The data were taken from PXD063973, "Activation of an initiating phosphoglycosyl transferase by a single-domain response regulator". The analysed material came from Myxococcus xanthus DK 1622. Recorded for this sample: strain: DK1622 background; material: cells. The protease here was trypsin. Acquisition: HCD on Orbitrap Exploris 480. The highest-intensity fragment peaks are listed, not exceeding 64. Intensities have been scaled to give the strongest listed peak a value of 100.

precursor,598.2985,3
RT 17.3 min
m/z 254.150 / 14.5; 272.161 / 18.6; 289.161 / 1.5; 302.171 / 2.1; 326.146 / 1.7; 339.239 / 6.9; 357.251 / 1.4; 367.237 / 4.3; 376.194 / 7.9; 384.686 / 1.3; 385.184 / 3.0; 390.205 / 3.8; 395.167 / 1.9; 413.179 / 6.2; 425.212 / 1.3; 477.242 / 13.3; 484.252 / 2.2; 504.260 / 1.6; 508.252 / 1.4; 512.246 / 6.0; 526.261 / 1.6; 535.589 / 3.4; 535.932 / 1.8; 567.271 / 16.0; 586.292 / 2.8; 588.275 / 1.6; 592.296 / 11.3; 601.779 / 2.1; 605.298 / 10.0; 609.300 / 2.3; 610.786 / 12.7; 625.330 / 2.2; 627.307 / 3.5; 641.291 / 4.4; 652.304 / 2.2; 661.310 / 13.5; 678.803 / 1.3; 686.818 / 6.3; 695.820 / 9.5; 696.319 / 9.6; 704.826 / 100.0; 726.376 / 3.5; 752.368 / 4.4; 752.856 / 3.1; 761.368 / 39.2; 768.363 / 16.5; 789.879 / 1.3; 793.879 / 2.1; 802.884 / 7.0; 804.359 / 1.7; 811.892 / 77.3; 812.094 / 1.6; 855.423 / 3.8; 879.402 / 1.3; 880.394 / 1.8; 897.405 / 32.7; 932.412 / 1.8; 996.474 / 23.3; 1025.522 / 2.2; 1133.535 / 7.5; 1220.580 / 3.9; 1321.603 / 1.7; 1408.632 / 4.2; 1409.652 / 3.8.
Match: GITISTSHVEYQTSNR, almost certain, 99%
Modifications: none | Chemical formula: C75H121N23O28 | Monoisotopic mass: 1791.8751 Da | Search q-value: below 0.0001 | Precursor neutral mass: 1791.874 Da | Residues whose order the peaks leave open: G1-I2, N15-R16
Peak labels:
m/z 254.150 / 14.5 <b_3-H2O>; 272.161 / 18.6 <b_3>; 289.161 / 1.5 <y_2>; 302.171 / 2.1 <internal TIS>; 326.146 / 1.7 <internal TSH>; 339.239 / 6.9 <none>; 357.251 / 1.4 <none>; 367.237 / 4.3 <b_4-H2O>; 376.194 / 7.9 <y_3>; 384.686 / 1.3 <y_6^2+>; 385.184 / 3.0 <none>; 390.205 / 3.8 <b_8-H2O^2+>; 395.167 / 1.9 <none>; 413.179 / 6.2 <internal STSH>; 425.212 / 1.3 <internal TSHV>; 477.242 / 13.3 <y_4>; 484.252 / 2.2 <none>; 504.260 / 1.6 <b_10-H2O^2+>; 508.252 / 1.4 <none>; 512.246 / 6.0 <none>; 526.261 / 1.6 <none>; 535.589 / 3.4 <none>; 535.932 / 1.8 <none>; 567.271 / 16.0 <y_9^2+>; 586.292 / 2.8 <none>; 588.275 / 1.6 <y_5-NH3>; 592.296 / 11.3 <precursor-H2O^3+>; 601.779 / 2.1 <y_10-H2O^2+>; 605.298 / 10.0 <y_5>; 609.300 / 2.3 <none>; 610.786 / 12.7 <y_10^2+>; 625.330 / 2.2 <none>; 627.307 / 3.5 <none>; 641.291 / 4.4 <none>; 652.304 / 2.2 <y_11-H2O^2+>; 661.310 / 13.5 <y_11^2+>; 678.803 / 1.3 <none>; 686.818 / 6.3 <none>; 695.820 / 9.5 <y_12-H2O^2+>; 696.319 / 9.6 <y_12-NH3^2+>; 704.826 / 100.0 <y_12^2+>; 726.376 / 3.5 <none>; 752.368 / 4.4 <y_13-H2O^2+>; 752.856 / 3.1 <b_14^2+>; 761.368 / 39.2 <y_13^2+>; 768.363 / 16.5 <y_6>; 789.879 / 1.3 <none>; 793.879 / 2.1 <none>; 802.884 / 7.0 <y_14-H2O^2+>; 804.359 / 1.7 <none>; 811.892 / 77.3 <y_14^2+>; 812.094 / 1.6 <none>; 855.423 / 3.8 <none>; 879.402 / 1.3 <y_7-H2O>; 880.394 / 1.8 <none>; 897.405 / 32.7 <y_7>; 932.412 / 1.8 <none>; 996.474 / 23.3 <y_8>; 1025.522 / 2.2 <b_10>; 1133.535 / 7.5 <y_9>; 1220.580 / 3.9 <y_10>; 1321.603 / 1.7 <y_11>; 1408.632 / 4.2 <y_12>; 1409.652 / 3.8 <none>.